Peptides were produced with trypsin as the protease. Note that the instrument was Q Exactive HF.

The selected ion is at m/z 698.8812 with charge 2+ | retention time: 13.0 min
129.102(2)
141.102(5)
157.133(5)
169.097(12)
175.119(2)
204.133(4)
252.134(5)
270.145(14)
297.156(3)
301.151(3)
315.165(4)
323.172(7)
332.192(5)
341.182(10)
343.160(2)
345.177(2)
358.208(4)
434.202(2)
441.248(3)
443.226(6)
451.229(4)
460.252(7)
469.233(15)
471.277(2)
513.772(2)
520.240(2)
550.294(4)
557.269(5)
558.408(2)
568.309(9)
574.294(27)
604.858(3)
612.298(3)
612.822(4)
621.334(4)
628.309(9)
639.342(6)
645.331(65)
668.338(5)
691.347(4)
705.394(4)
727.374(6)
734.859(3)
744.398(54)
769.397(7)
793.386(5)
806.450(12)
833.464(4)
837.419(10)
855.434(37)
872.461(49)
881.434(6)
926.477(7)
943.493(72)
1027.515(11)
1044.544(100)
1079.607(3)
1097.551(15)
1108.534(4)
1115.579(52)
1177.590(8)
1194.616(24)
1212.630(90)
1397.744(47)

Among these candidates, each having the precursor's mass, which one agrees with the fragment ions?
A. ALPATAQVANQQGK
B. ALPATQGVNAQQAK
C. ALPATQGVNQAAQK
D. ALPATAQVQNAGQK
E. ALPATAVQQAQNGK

Best fit: A
b and y ions matched to peaks: 11 for A, 5 for B, 5 for C, 8 for D and 7 for E.

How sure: very strong
What each peak is:
y1-18: 129.102
internal PA-28: 141.102
a2: 157.133
internal PA: 169.097
y2: 204.133
internal PAT-18: 252.134
internal PAT: 270.145
internal TAQ: 301.151
y3-17: 315.165
y3: 332.192
internal PATA: 341.182
y4-17: 443.226
y4: 460.252
y10-18^2: 513.772
y5-17: 557.269
internal PATAQV: 568.309
y5: 574.294
y6-17: 628.309
y6: 645.331
y7-17: 727.374
y7: 744.398
y8-17: 855.434
y8: 872.461
y9: 943.493
y10-17: 1027.515
y10: 1044.544
y11: 1115.579
y12-18: 1194.616
y12: 1212.630